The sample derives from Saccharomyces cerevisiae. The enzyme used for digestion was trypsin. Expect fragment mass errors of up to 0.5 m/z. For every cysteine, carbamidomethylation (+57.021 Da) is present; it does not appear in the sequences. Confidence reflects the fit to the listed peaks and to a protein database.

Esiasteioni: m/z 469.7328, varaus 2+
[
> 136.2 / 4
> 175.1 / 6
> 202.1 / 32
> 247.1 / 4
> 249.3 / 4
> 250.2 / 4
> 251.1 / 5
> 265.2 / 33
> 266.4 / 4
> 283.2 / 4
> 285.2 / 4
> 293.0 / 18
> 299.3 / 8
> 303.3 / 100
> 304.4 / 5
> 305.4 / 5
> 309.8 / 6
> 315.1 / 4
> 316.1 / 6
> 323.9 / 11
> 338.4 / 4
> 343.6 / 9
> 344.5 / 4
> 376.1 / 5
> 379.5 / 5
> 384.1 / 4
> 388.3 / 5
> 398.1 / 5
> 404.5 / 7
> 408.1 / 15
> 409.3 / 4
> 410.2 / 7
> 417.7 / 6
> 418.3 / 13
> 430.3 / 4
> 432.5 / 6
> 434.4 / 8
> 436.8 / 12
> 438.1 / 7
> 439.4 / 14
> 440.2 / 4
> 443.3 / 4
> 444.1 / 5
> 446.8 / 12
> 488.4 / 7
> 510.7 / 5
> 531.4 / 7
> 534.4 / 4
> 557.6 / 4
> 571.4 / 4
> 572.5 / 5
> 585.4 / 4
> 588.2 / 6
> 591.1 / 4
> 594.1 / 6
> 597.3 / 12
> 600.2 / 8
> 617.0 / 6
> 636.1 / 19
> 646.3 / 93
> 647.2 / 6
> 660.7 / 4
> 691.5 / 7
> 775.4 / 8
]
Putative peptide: YEDLDKR
How sure: near certain, 99%
Modified residues: none
Calculated mass: 937.4505 Da
Precursor error: +0.6 ppm
Explained intensity: 51%
Backbone bonds with an ion: 6 of 6
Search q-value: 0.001
Source protein: Protein ECM21 (ECM21, P38167)
Organism: Saccharomyces cerevisiae
Precursor neutral mass: 937.451 Da
Stretches of unproven order: none
Fragment matches: 303.3 (y2) | 646.3 (y5) | 265.2 (a2) | 636.1 (b5) | 293.0 (b2) | 408.1 (b3) | 418.3 (y3) | 323.9 (y5 2+) | 775.4 (y6) | 531.4 (y4) | 175.1 (y1) | 647.2 (y5 13C) | 409.3 (b3 13C)